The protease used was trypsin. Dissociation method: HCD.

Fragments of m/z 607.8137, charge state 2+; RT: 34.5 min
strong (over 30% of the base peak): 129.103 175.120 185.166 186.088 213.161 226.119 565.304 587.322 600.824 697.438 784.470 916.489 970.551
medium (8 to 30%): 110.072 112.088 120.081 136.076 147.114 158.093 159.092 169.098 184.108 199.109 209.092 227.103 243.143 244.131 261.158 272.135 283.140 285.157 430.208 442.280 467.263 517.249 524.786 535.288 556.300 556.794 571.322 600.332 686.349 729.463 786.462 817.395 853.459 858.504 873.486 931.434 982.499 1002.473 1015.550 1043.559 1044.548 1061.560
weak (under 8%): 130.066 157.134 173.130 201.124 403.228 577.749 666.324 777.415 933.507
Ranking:
- VLANMDEPIGR (secure)
Chemical formula: C51H87N15O17S
Calculated mass: 1213.6125 Da
Cleavages seen: 7 of 10
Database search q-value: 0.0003
Neutral mass: 1213.613 Da
Order not fixed by the main ion series: V1-L2, P8-G10
Fragment ions:
112.088  imm R-17
158.093  y1-17
175.120  y1
185.166  a2
213.161  b2
442.280  y4
571.322  y5
686.349  y6
817.395  y7
931.434  y8
1002.473  y9